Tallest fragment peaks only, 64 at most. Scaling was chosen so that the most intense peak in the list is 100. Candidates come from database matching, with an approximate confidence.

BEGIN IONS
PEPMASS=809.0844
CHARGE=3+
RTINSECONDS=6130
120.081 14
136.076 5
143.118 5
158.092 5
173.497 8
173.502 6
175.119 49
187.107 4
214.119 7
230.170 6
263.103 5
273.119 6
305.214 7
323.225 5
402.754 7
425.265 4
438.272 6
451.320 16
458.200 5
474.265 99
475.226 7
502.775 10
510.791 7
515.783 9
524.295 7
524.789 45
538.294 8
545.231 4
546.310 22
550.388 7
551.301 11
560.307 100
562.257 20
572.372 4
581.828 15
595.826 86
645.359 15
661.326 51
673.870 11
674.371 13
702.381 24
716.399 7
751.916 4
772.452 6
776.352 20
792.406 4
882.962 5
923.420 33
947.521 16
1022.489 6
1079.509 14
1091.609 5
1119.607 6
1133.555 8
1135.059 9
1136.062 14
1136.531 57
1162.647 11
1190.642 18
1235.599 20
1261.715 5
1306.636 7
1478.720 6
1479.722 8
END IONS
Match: (tmtpro)-RGTGGVDTAAVGGVFDVSNADR - 99%
Modifications: a TMTpro tag on the N-terminus
Theoretical neutral mass: 2424.2318 Da
Precursor mass error: -0.2 ppm
Explained intensity: 81%
Bond coverage: 13 of 21
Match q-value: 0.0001
Protein: Creatine kinase B-type (Ckb, P07335)
Protein's organism: Rattus norvegicus
Observed mass: 2424.231 Da
Identified fragments:
- imm(F), 120.081
- y1-NH3, 158.092
- y1, 175.119
- internal VS, 187.107
- internal GGV, 214.119
- internal FD, 263.103
- y2-NH3, 273.119
- cleaved tag, 305.214
- y4-NH3, 458.200
- b7++, 474.265
- y4, 475.226
- b8-H2O++, 515.783
- b8++, 524.789
- y5-NH3, 545.231
- b9-H2O++, 551.301
- b9++, 560.307
- y5, 562.257
- b10++, 595.826
- b11++, 645.359
- y6, 661.326
- b12++, 673.870
- b12++ M+1, 674.371
- b13++, 702.381
- b5-NH3, 716.399
- b14++, 751.916
- y7, 776.352
- b16++, 882.962
- y8, 923.420
- b7, 947.521
- y9, 1022.489
- y10, 1079.509
- a9, 1091.609
- b9, 1119.607
- y11, 1136.531
- a10, 1162.647
- b10, 1190.642
- y12, 1235.599
- y13, 1306.636
- y15, 1478.720
- y15 M+1, 1479.722

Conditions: Sample from Rattus norvegicus. The sample: material: whole brain. Digestion of the proteins employed trypsin. These are HCD spectra acquired on Orbitrap Fusion.